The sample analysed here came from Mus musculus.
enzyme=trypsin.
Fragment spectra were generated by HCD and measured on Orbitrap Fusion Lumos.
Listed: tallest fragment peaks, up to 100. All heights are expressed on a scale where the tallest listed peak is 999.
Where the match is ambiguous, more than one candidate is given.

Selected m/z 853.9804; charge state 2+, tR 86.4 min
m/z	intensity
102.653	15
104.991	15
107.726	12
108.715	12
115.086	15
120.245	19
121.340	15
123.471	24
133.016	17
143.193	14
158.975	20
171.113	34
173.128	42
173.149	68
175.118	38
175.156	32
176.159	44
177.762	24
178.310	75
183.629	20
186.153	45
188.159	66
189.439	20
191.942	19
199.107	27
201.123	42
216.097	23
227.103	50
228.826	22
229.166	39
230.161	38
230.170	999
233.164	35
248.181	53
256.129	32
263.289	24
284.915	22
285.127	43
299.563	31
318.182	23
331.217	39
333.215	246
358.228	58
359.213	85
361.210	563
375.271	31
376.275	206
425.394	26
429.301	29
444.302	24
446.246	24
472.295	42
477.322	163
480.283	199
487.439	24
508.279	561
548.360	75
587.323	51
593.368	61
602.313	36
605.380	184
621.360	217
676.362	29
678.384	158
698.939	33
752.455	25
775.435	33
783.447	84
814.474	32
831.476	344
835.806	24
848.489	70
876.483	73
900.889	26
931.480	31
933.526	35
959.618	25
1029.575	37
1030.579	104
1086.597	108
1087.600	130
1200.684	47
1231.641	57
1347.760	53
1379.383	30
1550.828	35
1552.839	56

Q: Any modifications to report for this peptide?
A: Yes, specifically a TMT 6/10/11-plex tag on the N-terminus and a TMT 6/10/11-plex tag on K12.

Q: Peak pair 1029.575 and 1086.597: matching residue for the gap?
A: Taking the difference yields 57.022, in agreement with glycine (G), residue mass 57.021.

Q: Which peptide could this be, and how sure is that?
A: (tmt)-MFLGPTPEGATK(tmt)
P(correct): 0.99

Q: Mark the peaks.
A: 376.275 y1, 477.322 y2, 548.360 y3, 605.380 y4, 831.476 y6, 1029.575 y8, 1086.597 y9, 361.210 b1, 508.279 b2, 621.360 b3, 678.384 b4, 775.435 b5, 876.483 b6, 333.215 a1, 480.283 a2, 593.368 a3, 848.489 a6, 171.113 internal-LG, 199.107 internal-PT, 227.103 internal-PE, 256.129 internal-GPT, 318.182 internal-FLG, 230.170 whole tag, 1087.600 y9 13C

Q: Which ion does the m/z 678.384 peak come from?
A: It is b4 at m/z 678.384: the first 4 residues (MFLG), charge 1+.

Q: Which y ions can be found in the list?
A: y1, y2, y3, y4, y6, y8 and y9.

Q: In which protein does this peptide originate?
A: Sucrase-isomaltase, intestinal (Sis, F8VQM5), residues 1187 to 1198.

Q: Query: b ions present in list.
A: b1, b2, b3, b4, b5 and b6.